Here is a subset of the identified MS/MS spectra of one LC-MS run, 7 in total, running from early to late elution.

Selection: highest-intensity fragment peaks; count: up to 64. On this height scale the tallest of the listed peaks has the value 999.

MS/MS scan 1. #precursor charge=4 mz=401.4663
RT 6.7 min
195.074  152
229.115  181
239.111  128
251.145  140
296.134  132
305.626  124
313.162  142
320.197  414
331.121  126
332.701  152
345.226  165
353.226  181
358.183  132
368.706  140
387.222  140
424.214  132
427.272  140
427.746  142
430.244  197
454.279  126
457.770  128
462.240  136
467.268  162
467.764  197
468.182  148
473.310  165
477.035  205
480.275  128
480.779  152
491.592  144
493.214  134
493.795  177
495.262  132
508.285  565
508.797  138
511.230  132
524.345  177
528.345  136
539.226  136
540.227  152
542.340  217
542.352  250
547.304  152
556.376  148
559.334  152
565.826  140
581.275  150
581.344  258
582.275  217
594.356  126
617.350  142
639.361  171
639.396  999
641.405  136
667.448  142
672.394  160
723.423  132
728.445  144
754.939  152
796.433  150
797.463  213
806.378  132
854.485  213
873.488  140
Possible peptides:
1. LGTHGDAPGASPAARKP (prob. 90%)
Molecular formula: C68H111N23O22 | Calculated mass: 1601.8274 Da | Backbone bonds with an ion: 5 of 16 | Observed mass: 1601.836 Da
Peak annotations:
195.074  152 <?>
229.115  181 <?>
239.111  128 <?>
251.145  140 <?>
296.134  132 <GTH internal>
305.626  124 <?>
313.162  142 <?>
320.197  414 <y6^2+>
331.121  126 <?>
332.701  152 <?>
345.226  165 <?>
353.226  181 <?>
358.183  132 <?>
368.706  140 <?>
387.222  140 <?>
424.214  132 <?>
427.272  140 <?>
427.746  142 <y9^2+>
430.244  197 <?>
454.279  126 <y4-17>
457.770  128 <?>
462.240  136 <?>
467.268  162 <y10-18^2+>
467.764  197 <y10-17^2+>
468.182  148 <?>
473.310  165 <?>
477.035  205 <?>
480.275  128 <?>
480.779  152 <?>
491.592  144 <?>
493.214  134 <?>
493.795  177 <?>
495.262  132 <?>
508.285  565 <?>
508.797  138 <?>
511.230  132 <?>
524.345  177 <?>
528.345  136 <?>
539.226  136 <?>
540.227  152 <?>
542.340  217 <y5>
542.352  250 <?>
547.304  152 <?>
556.376  148 <?>
559.334  152 <?>
565.826  140 <?>
581.275  150 <b6>
581.344  258 <?>
582.275  217 <?>
594.356  126 <?>
617.350  142 <?>
639.361  171 <?>
639.396  999 <y6>
641.405  136 <?>
667.448  142 <?>
672.394  160 <?>
723.423  132 <?>
728.445  144 <?>
754.939  152 <?>
796.433  150 <?>
797.463  213 <y8>
806.378  132 <b9>
854.485  213 <y9>
873.488  140 <?>

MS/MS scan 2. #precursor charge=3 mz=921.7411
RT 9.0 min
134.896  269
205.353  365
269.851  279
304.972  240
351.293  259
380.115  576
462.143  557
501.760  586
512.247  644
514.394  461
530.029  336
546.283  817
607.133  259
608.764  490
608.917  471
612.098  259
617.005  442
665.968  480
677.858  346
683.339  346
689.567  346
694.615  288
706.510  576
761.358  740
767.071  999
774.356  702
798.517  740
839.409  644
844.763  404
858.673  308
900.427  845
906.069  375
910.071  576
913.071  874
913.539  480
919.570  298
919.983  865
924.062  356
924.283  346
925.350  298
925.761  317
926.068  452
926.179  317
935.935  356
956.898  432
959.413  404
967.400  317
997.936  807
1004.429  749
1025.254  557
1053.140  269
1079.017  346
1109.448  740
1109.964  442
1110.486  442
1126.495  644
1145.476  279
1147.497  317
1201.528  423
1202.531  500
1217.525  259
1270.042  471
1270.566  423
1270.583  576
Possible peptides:
1. SHHLAHYRASEEEPEYGEESRSY (prob. 90%)
Molecular formula: C118H167N35O43 | Calculated mass: 2762.1957 Da | Backbone bonds with an ion: 8 of 22 | Observed mass: 2762.201 Da
Peak annotations:
134.896  269 <?>
205.353  365 <?>
269.851  279 <?>
304.972  240 <?>
351.293  259 <?>
380.115  576 <?>
462.143  557 <?>
501.760  586 <b8^2+>
512.247  644 <y4>
514.394  461 <?>
530.029  336 <?>
546.283  817 <b5>
607.133  259 <?>
608.764  490 <y10^2+>
608.917  471 <?>
612.098  259 <?>
617.005  442 <?>
665.968  480 <?>
677.858  346 <?>
683.339  346 <b6>
689.567  346 <?>
694.615  288 <?>
706.510  576 <?>
761.358  740 <?>
767.071  999 <?>
774.356  702 <b13^2+>
798.517  740 <?>
839.409  644 <?>
844.763  404 <?>
858.673  308 <?>
900.427  845 <?>
906.069  375 <?>
910.071  576 <?>
913.071  874 <?>
913.539  480 <?>
919.570  298 <?>
919.983  865 <?>
924.062  356 <?>
924.283  346 <?>
925.350  298 <?>
925.761  317 <?>
926.068  452 <?>
926.179  317 <?>
935.935  356 <?>
956.898  432 <?>
959.413  404 <y16^2+>
967.400  317 <?>
997.936  807 <?>
1004.429  749 <?>
1025.254  557 <?>
1053.140  269 <?>
1079.017  346 <?>
1109.448  740 <y18^2+>
1109.964  442 <?>
1110.486  442 <?>
1126.495  644 <b19^2+>
1145.476  279 <?>
1147.497  317 <?>
1201.528  423 <y20^2+>
1202.531  500 <?>
1217.525  259 <?>
1270.042  471 <y21^2+>
1270.566  423 <?>
1270.583  576 <?>

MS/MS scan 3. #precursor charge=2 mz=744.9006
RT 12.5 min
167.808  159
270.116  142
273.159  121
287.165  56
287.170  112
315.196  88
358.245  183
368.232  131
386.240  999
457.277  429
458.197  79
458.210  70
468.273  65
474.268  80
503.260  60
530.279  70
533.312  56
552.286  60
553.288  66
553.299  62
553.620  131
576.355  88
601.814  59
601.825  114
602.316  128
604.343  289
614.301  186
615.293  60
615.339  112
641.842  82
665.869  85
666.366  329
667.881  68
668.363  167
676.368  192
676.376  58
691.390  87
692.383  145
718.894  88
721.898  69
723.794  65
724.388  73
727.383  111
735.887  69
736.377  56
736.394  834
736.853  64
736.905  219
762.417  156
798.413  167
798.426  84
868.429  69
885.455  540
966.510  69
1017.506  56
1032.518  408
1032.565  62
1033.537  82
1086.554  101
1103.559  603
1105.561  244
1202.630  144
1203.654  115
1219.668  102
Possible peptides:
1. SAKVAFSAIRSTNH (prob. 99%)
Molecular formula: C64H105N21O20 | Calculated mass: 1487.7845 Da | Backbone bonds with an ion: 10 of 13 | Observed mass: 1487.787 Da
Peak annotations:
167.808  159 <?>
270.116  142 <y2>
273.159  121 <?>
287.165  56 <?>
287.170  112 <b3>
315.196  88 <?>
358.245  183 <a4>
368.232  131 <b4-18>
386.240  999 <b4>
457.277  429 <b5>
458.197  79 <y4>
458.210  70 <?>
468.273  65 <?>
474.268  80 <?>
503.260  60 <?>
530.279  70 <?>
533.312  56 <?>
552.286  60 <y10^2+>
553.288  66 <?>
553.299  62 <?>
553.620  131 <?>
576.355  88 <?>
601.814  59 <y11^2+>
601.825  114 <b12-17^2+>
602.316  128 <?>
604.343  289 <b6>
614.301  186 <y5>
615.293  60 <?>
615.339  112 <?>
641.842  82 <?>
665.869  85 <y12^2+>
666.366  329 <?>
667.881  68 <?>
668.363  167 <?>
676.368  192 <?>
676.376  58 <?>
691.390  87 <b7>
692.383  145 <y13-18^2+>
718.894  88 <?>
721.898  69 <?>
723.794  65 <?>
724.388  73 <?>
727.383  111 <y6>
735.887  69 <prec-18^2+>
736.377  56 <?>
736.394  834 <prec-17^2+>
736.853  64 <?>
736.905  219 <?>
762.417  156 <b8>
798.413  167 <?>
798.426  84 <y7>
868.429  69 <y8-17>
885.455  540 <y8>
966.510  69 <?>
1017.506  56 <?>
1032.518  408 <y9>
1032.565  62 <?>
1033.537  82 <?>
1086.554  101 <?>
1103.559  603 <y10>
1105.561  244 <?>
1202.630  144 <y11>
1203.654  115 <?>
1219.668  102 <b12>

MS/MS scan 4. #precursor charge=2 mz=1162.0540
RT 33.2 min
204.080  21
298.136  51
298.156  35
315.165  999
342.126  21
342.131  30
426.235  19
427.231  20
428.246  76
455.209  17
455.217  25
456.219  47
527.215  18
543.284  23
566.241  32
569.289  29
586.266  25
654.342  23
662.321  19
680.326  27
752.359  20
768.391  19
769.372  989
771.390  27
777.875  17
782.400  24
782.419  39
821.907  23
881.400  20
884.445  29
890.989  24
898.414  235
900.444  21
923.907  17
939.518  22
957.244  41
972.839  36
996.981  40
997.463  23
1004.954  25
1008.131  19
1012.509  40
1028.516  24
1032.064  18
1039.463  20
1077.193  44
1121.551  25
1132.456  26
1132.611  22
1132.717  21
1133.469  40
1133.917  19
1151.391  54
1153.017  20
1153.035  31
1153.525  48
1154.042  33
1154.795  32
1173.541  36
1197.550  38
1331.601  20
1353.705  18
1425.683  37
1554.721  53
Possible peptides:
1. LLSEPNQTENDALEPEDLPQA (prob. 90%)
Molecular formula: C98H155N25O40 | Calculated mass: 2322.0863 Da | Backbone bonds with an ion: 9 of 20 | Observed mass: 2322.093 Da
Peak annotations:
204.080  21 <?>
298.136  51 <y3-17>
298.156  35 <?>
315.165  999 <y3>
342.126  21 <PED internal>
342.131  30 <?>
426.235  19 <?>
427.231  20 <?>
428.246  76 <y4>
455.209  17 <PEDL internal>
455.217  25 <?>
456.219  47 <?>
527.215  18 <?>
543.284  23 <y5>
566.241  32 <?>
569.289  29 <?>
586.266  25 <?>
654.342  23 <b6>
662.321  19 <?>
680.326  27 <PEDLPQ internal>
752.359  20 <?>
768.391  19 <?>
769.372  989 <y7>
771.390  27 <?>
777.875  17 <?>
782.400  24 <b7>
782.419  39 <?>
821.907  23 <?>
881.400  20 <y8-17>
884.445  29 <?>
890.989  24 <?>
898.414  235 <y8>
900.444  21 <?>
923.907  17 <?>
939.518  22 <?>
957.244  41 <?>
972.839  36 <?>
996.981  40 <?>
997.463  23 <?>
1004.954  25 <?>
1008.131  19 <?>
1012.509  40 <b9>
1028.516  24 <?>
1032.064  18 <?>
1039.463  20 <?>
1077.193  44 <?>
1121.551  25 <?>
1132.456  26 <?>
1132.611  22 <?>
1132.717  21 <?>
1133.469  40 <?>
1133.917  19 <?>
1151.391  54 <?>
1153.017  20 <?>
1153.035  31 <prec-18^2+>
1153.525  48 <prec-17^2+>
1154.042  33 <?>
1154.795  32 <?>
1173.541  36 <?>
1197.550  38 <y11>
1331.601  20 <?>
1353.705  18 <?>
1425.683  37 <b13>
1554.721  53 <b14>

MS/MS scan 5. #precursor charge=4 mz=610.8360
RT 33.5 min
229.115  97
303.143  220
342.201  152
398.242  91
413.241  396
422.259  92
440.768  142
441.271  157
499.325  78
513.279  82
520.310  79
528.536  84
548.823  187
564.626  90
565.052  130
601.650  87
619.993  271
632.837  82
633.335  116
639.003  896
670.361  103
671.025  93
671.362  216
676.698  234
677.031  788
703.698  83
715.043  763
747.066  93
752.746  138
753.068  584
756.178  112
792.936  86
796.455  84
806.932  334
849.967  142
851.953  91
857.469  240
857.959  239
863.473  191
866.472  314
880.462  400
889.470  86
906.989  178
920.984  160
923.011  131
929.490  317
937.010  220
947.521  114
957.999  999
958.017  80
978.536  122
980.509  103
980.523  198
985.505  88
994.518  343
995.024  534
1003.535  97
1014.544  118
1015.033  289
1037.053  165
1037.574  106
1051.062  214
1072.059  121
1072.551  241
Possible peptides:
1. ALLDLGGSPNYKDRRGLTPLFH (prob. 90%)
Molecular formula: C110H174N32O31 | Calculated mass: 2439.3023 Da | Backbone bonds with an ion: 9 of 21 | Observed mass: 2439.315 Da
Peak annotations:
229.115  97 <?>
303.143  220 <y2>
342.201  152 <LLD internal>
398.242  91 <?>
413.241  396 <b4>
422.259  92 <?>
440.768  142 <?>
441.271  157 <?>
499.325  78 <?>
513.279  82 <y4>
520.310  79 <?>
528.536  84 <?>
548.823  187 <y9^2+>
564.626  90 <?>
565.052  130 <?>
601.650  87 <?>
619.993  271 <y16^3+>
632.837  82 <?>
633.335  116 <?>
639.003  896 <y17^3+>
670.361  103 <?>
671.025  93 <?>
671.362  216 <?>
676.698  234 <y18^3+>
677.031  788 <?>
703.698  83 <?>
715.043  763 <y19^3+>
747.066  93 <?>
752.746  138 <y20^3+>
753.068  584 <?>
756.178  112 <?>
792.936  86 <?>
796.455  84 <?>
806.932  334 <?>
849.967  142 <?>
851.953  91 <?>
857.469  240 <b16^2+>
857.959  239 <?>
863.473  191 <?>
866.472  314 <?>
880.462  400 <?>
889.470  86 <?>
906.989  178 <?>
920.984  160 <y16-17^2+>
923.011  131 <?>
929.490  317 <y16^2+>
937.010  220 <?>
947.521  114 <?>
957.999  999 <y17^2+>
958.017  80 <?>
978.536  122 <?>
980.509  103 <?>
980.523  198 <?>
985.505  88 <?>
994.518  343 <?>
995.024  534 <?>
1003.535  97 <?>
1014.544  118 <y18^2+>
1015.033  289 <?>
1037.053  165 <?>
1037.574  106 <?>
1051.062  214 <?>
1072.059  121 <y19^2+>
1072.551  241 <?>

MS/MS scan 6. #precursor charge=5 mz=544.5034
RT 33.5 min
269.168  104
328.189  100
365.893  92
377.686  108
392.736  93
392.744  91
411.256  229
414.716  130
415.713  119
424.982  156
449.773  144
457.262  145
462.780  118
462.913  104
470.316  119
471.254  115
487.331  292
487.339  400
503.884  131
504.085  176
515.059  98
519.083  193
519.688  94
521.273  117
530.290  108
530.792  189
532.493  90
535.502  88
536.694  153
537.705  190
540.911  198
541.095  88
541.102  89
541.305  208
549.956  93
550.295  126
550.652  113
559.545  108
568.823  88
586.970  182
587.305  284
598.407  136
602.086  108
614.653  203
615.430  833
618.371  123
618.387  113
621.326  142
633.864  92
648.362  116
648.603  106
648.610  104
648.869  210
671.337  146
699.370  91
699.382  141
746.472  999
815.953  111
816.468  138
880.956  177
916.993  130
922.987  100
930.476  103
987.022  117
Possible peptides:
1. (ac)-SGKDRIEIFPSRMAQTIMKARLK (prob. 90%)
Molecular formula: C118H204N36O33S2 | Calculated mass: 2717.4833 Da | Backbone bonds with an ion: 9 of 22 | Observed mass: 2717.481 Da
Peak annotations:
269.168  104 <?>
328.189  100 <?>
365.893  92 <?>
377.686  108 <?>
392.736  93 <?>
392.744  91 <?>
411.256  229 <?>
414.716  130 <b7^2+>
415.713  119 <?>
424.982  156 <?>
449.773  144 <?>
457.262  145 <?>
462.780  118 <?>
462.913  104 <?>
470.316  119 <y4-17>
471.254  115 <b8^2+>
487.331  292 <?>
487.339  400 <y4>
503.884  131 <?>
504.085  176 <?>
515.059  98 <?>
519.083  193 <?>
519.688  94 <?>
521.273  117 <?>
530.290  108 <?>
530.792  189 <?>
532.493  90 <?>
535.502  88 <?>
536.694  153 <?>
537.705  190 <?>
540.911  198 <prec-18^5+>
541.095  88 <prec-17^5+>
541.102  89 <?>
541.305  208 <?>
549.956  93 <?>
550.295  126 <?>
550.652  113 <?>
559.545  108 <?>
568.823  88 <?>
586.970  182 <b15^3+>
587.305  284 <b15^3+ isotope>
598.407  136 <y5-17>
602.086  108 <?>
614.653  203 <?>
615.430  833 <y5>
618.371  123 <?>
618.387  113 <?>
621.326  142 <?>
633.864  92 <?>
648.362  116 <?>
648.603  106 <?>
648.610  104 <?>
648.869  210 <?>
671.337  146 <?>
699.370  91 <?>
699.382  141 <b6>
746.472  999 <y6>
815.953  111 <y14^2+>
816.468  138 <?>
880.956  177 <?>
916.993  130 <?>
922.987  100 <?>
930.476  103 <b16^2+>
987.022  117 <b17^2+>

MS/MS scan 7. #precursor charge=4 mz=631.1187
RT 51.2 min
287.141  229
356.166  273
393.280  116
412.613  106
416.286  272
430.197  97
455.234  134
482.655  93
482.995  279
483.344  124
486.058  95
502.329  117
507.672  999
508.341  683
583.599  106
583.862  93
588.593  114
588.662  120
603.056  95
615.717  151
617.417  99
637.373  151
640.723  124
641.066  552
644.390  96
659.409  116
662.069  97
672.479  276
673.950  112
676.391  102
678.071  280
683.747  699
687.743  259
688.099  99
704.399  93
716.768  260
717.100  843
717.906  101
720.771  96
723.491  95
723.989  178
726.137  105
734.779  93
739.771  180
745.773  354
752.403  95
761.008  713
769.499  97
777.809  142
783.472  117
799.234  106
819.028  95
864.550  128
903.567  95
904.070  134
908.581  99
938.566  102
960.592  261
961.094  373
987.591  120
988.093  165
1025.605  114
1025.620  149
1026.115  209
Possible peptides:
1. (ac)-MLSVENGLDPRAAIQVIKKKLVG (prob. 90%)
Molecular formula: C112H197N31O32S | Calculated mass: 2520.4462 Da | Backbone bonds with an ion: 10 of 22 | Observed mass: 2520.446 Da
Peak annotations:
287.141  229 <b2>
356.166  273 <b3-18>
393.280  116 <y7^2+>
412.613  106 <?>
416.286  272 <y4>
430.197  97 <?>
455.234  134 <b4-18>
482.655  93 <?>
482.995  279 <?>
483.344  124 <?>
486.058  95 <?>
502.329  117 <?>
507.672  999 <y14^3+>
508.341  683 <?>
583.599  106 <?>
583.862  93 <?>
588.593  114 <?>
588.662  120 <?>
603.056  95 <?>
615.717  151 <?>
617.417  99 <?>
637.373  151 <PRAAIQ internal>
640.723  124 <y18^3+>
641.066  552 <?>
644.390  96 <?>
659.409  116 <?>
662.069  97 <?>
672.479  276 <y6>
673.950  112 <?>
676.391  102 <?>
678.071  280 <?>
683.747  699 <y19^3+>
687.743  259 <?>
688.099  99 <?>
704.399  93 <?>
716.768  260 <y20^3+>
717.100  843 <?>
717.906  101 <?>
720.771  96 <?>
723.491  95 <?>
723.989  178 <?>
726.137  105 <?>
734.779  93 <?>
739.771  180 <?>
745.773  354 <y21^3+>
752.403  95 <?>
761.008  713 <y14^2+>
769.499  97 <?>
777.809  142 <?>
783.472  117 <y22^3+>
799.234  106 <?>
819.028  95 <?>
864.550  128 <?>
903.567  95 <y17^2+>
904.070  134 <y17^2+ isotope>
908.581  99 <?>
938.566  102 <?>
960.592  261 <y18^2+>
961.094  373 <y18^2+ isotope>
987.591  120 <?>
988.093  165 <?>
1025.605  114 <?>
1025.620  149 <?>
1026.115  209 <?>

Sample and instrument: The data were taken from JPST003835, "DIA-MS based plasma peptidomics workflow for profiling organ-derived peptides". Source species: Mus musculus. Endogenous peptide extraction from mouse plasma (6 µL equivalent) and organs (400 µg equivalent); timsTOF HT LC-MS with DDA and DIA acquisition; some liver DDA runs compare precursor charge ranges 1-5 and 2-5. Sample conditions: material: cerebellum; extract: endogenous peptide extract. Protease digestion: not performed. Note that the instrument was timsTOF HT.